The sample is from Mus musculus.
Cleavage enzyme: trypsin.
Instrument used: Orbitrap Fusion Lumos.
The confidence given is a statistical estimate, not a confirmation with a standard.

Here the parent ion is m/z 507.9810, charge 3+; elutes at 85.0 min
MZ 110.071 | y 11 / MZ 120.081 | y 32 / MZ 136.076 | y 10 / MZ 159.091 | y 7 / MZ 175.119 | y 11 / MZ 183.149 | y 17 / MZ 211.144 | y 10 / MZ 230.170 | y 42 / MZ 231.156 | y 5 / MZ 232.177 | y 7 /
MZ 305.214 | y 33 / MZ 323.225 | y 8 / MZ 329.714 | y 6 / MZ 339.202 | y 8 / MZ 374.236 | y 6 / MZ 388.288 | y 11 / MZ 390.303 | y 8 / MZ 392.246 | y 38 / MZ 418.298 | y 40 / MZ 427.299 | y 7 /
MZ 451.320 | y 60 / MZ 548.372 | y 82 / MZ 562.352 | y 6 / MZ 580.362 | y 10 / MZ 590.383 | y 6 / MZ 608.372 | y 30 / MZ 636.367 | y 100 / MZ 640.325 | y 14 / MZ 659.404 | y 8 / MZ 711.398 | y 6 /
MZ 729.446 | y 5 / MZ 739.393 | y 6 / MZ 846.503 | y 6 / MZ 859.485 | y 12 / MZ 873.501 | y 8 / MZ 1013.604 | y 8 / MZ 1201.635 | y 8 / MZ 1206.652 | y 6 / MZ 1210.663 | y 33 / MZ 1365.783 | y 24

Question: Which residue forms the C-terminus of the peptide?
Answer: Lysine, symbol K.

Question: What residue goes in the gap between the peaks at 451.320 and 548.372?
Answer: The distance between the peaks is 97.052, which fits the residue mass of proline (P), 97.053.

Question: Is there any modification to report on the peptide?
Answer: Yes, report a TMTpro tag on the N-terminus and a TMTpro tag on K8.

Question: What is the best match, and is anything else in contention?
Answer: [TMTpro]-SPFPLQPK[TMTpro] (near certain)

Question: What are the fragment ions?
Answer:
immonium F 120.081
int PL-CO 183.149
int PL 211.144
tag ion 305.214
int PLQ 339.202
b1 392.246
y1 451.320
y2 548.372
a3 608.372
b3 636.367
y3-NH3 659.404
b5 846.503